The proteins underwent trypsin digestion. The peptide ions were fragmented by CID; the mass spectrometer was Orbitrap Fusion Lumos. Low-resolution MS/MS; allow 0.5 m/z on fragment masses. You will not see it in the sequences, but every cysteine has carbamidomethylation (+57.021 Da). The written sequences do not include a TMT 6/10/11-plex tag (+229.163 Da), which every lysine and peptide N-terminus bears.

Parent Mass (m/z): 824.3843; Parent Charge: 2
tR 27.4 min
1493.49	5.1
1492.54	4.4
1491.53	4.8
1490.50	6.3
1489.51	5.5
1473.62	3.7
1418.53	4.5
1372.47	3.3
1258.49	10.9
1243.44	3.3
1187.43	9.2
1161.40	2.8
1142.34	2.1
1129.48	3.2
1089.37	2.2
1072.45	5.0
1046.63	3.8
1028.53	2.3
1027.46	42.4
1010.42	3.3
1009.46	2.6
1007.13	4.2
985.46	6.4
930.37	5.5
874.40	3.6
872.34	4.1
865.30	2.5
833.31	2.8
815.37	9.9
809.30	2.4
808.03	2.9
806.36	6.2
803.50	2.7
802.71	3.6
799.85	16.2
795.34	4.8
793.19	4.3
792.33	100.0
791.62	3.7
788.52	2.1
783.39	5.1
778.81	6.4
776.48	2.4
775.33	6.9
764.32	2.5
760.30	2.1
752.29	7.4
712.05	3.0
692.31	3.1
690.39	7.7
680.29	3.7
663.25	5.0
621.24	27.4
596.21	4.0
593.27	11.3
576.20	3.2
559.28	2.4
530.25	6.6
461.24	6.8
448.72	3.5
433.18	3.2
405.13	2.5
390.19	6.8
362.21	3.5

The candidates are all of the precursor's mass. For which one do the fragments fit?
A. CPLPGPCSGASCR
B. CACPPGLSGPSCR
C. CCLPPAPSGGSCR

Candidate B. Compare the matched b and y ions: 4 for A, 17 for B and 7 for C.

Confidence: almost certain, 99%
Peak annotations:
* 576.20 = y5
* 663.25 = y6
* 833.31 = y8
* 930.37 = y9
* 1027.46 = y10
* 1187.43 = y11
* 1258.49 = y12
* 390.19 = b1
* 461.24 = b2
* 621.24 = b3
* 872.34 = b6
* 985.46 = b7
* 1072.45 = b8
* 1129.48 = b9
* 1473.62 = b12
* 405.13 = y3-NH3
* 559.28 = y5-NH3
* 1009.46 = y10-H2O
* 1010.42 = y10-NH3
* 362.21 = a1
* 433.18 = a2
* 593.27 = a3
* 690.39 = a4
* 1028.53 = y10 iso1